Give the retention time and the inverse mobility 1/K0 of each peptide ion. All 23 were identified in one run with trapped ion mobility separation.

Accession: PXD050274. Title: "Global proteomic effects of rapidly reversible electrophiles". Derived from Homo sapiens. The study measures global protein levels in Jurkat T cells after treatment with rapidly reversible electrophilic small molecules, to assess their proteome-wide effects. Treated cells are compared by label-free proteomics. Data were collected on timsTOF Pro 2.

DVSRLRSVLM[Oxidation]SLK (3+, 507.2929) RT 34.4 min; 1/K0 = 0.778
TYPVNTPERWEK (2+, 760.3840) RT 24.8 min; 1/K0 = 0.999
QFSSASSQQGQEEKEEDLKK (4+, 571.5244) RT 17.1 min; 1/K0 = 0.816
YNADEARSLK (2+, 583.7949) RT 17.7 min; 1/K0 = 0.891
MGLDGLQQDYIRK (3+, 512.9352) RT 30.5 min; 1/K0 = 0.767
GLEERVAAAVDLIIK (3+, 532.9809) RT 46.4 min; 1/K0 = 0.806
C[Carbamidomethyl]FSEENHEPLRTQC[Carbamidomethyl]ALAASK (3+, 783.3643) RT 23.3 min; 1/K0 = 0.937
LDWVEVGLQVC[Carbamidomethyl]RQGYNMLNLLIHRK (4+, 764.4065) RT 56.0 min; 1/K0 = 0.933
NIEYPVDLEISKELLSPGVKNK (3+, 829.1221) RT 39.5 min; 1/K0 = 1.042
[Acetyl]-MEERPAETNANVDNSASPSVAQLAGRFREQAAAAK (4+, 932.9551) RT 34.8 min; 1/K0 = 1.083
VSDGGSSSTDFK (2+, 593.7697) RT 17.3 min; 1/K0 = 0.867
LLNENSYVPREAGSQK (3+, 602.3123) RT 24.3 min; 1/K0 = 0.894
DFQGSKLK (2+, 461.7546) RT 17.2 min; 1/K0 = 0.793
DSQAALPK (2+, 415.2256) RT 18.2 min; 1/K0 = 0.731
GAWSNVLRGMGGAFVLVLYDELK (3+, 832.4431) RT 56.5 min; 1/K0 = 1.071
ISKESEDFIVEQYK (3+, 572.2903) RT 28.7 min; 1/K0 = 0.826
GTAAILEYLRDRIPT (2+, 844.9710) RT 43.3 min; 1/K0 = 1.112
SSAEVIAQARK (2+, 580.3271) RT 17.2 min; 1/K0 = 0.899
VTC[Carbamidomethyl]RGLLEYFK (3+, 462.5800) RT 34.5 min; 1/K0 = 0.745
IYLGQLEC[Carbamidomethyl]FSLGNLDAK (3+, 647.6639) RT 45.7 min; 1/K0 = 0.891
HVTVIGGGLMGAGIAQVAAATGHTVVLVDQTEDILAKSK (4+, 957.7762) RT 50.6 min; 1/K0 = 1.195
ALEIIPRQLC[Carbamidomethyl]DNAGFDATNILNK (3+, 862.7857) RT 41.3 min; 1/K0 = 1.044
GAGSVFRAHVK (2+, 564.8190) RT 17.7 min; 1/K0 = 0.898